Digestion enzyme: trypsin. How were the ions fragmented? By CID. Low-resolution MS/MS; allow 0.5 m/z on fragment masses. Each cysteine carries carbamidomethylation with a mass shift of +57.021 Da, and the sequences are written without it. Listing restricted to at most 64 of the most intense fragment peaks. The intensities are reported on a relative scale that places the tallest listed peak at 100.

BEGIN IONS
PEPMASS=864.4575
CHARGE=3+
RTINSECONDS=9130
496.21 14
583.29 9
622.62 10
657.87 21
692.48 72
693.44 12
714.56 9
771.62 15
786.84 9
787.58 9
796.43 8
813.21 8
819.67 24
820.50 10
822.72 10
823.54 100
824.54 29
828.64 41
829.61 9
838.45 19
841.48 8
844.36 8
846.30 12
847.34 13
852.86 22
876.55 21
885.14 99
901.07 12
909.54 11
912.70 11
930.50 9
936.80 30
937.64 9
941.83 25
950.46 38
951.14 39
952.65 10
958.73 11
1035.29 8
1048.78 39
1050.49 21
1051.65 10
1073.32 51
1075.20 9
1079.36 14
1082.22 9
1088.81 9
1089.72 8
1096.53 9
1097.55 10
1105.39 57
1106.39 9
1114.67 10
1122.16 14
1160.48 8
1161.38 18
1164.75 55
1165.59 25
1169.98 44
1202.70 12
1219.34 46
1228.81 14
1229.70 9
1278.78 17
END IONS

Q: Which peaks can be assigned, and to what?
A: y4 at 496.21; b11++ at 622.62; b12++ at 657.87; y6 at 692.48; y6 isotope at 693.44; b13++ at 714.56; b14++ at 771.62; y7 at 823.54; y7 isotope at 824.54; b15++ at 828.64; b8 at 838.45; b16++ at 885.14; y8 at 936.80; y8 isotope at 937.64; b17++ at 950.46; b19++ at 1048.78; b10-NH3 at 1097.55; b20++ at 1105.39; b10 at 1114.67; b21-H2O++ at 1160.48; y10 at 1164.75; y10 isotope at 1165.59; b21++ at 1169.98; b22++ at 1219.34

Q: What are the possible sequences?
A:
1. SGR(+10.01)DALEVFEEAINNIMPVLEVK(+8.01) (high)

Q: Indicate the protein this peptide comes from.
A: Small ribosomal subunit protein uS7 (rpsG, A6QEJ8), residues 54 to 76.

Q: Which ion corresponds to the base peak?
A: m/z 823.54 is labelled y7, which refers to the last 7 residues (MPVLEVK), charge 1+.

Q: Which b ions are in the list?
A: b8, b10, b11, b12, b13, b14, b15, b16, b17, b19, b20, b21 and b22.

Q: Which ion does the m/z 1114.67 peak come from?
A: The peak at m/z 1114.67 is assigned to b10, which represents the first 10 residues (SGRDALEVFE), charge 1+.